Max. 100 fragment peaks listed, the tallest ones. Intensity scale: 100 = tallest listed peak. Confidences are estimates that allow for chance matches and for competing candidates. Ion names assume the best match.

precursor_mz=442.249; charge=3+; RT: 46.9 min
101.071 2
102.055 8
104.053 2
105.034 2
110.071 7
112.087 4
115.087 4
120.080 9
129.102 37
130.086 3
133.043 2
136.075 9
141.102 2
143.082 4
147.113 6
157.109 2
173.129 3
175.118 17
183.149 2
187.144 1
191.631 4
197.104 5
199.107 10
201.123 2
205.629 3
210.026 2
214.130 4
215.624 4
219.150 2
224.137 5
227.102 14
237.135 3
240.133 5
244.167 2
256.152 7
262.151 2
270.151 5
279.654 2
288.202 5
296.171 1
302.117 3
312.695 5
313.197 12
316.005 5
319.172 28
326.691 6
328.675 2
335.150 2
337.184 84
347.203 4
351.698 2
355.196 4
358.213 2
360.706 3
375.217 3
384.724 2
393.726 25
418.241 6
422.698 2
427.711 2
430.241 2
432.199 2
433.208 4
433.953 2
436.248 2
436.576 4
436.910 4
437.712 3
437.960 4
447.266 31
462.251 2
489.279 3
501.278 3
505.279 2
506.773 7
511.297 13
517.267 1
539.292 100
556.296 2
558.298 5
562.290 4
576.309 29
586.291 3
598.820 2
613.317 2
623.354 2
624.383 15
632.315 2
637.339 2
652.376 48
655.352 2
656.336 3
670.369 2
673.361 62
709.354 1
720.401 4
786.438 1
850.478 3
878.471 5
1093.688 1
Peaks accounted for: 539.292 b5; 337.184 y6^2; 673.361 y6; 652.376 b6; 447.266 y4; 576.309 y5; 319.172 y3; 393.726 y7^2; 175.118 y1; 624.383 a6; 227.102 internal PE; 511.297 a5; 313.197 b3; 199.107 internal PE-28; 102.055 immonium E; 506.773 y9^2; 326.691 b6^2; 878.471 b8; 224.137 y4^2; 270.151 b5^2; 197.104 b2-17; 558.298 y5-18; 214.130 b2; 215.624 y4-17^2; 436.910 prec-17^3 iso1; 436.576 prec-17^3; 112.087 immonium R-17; 355.196 internal PEK; 656.336 y6-17; 375.217 b7^2; 850.478 a8; 205.629 b4^2; 436.248 prec-18^3; 262.151 y2; 430.241 y4-17; 655.352 y6-18; 279.654 y5-18^2; 384.724 y7-18^2; 157.109 y1-18; 786.438 y7; 296.171 b3-17
Candidates:
#1 GRVPELPEKGSR (99%)
Formula: C56H97N19O18
Calculated mass: 1323.7259 Da
Share of listed intensity explained: 73%
Bond coverage: 10 of 11
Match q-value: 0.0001
Taxon: Homo sapiens
Measured neutral mass: 1323.725 Da

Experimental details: Organisms in this study: Homo sapiens and Mus musculus. Digested with trypsin. Instrument | Q Exactive.